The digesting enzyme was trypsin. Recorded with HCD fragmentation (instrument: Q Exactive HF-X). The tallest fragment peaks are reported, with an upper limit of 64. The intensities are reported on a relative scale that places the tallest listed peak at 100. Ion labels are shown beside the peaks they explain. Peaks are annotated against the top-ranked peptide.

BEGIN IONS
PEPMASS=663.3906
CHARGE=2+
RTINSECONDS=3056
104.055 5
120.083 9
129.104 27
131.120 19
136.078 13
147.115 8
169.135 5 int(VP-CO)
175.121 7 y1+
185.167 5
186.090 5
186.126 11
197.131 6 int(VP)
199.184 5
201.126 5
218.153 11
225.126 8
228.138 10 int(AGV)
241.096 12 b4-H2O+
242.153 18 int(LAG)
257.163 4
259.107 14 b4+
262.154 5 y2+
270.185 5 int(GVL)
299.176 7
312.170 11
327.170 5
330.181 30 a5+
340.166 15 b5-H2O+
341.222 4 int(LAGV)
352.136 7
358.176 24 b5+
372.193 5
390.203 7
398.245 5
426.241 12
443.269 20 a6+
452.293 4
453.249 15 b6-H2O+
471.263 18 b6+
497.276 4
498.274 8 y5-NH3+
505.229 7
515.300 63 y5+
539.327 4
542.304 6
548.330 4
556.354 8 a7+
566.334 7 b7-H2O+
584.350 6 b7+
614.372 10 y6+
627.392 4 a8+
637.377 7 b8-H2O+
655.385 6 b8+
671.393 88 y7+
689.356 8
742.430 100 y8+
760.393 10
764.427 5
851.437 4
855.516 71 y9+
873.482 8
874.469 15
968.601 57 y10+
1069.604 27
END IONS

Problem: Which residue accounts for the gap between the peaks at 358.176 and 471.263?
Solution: They sit 113.087 apart, and that matches leucine or isoleucine (L/I) (residue mass 113.084).

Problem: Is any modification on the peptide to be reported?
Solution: None.

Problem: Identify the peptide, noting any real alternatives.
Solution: GGSGVLLAGVPGVSR, 99%

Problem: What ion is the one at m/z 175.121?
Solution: You are looking at y1+ at m/z 175.121, which corresponds to the last residue (R), charge 1+.

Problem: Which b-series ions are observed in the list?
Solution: b4, b5, b6, b7 and b8.

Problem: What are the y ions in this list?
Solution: y1, y2, y5, y6, y7, y8, y9 and y10.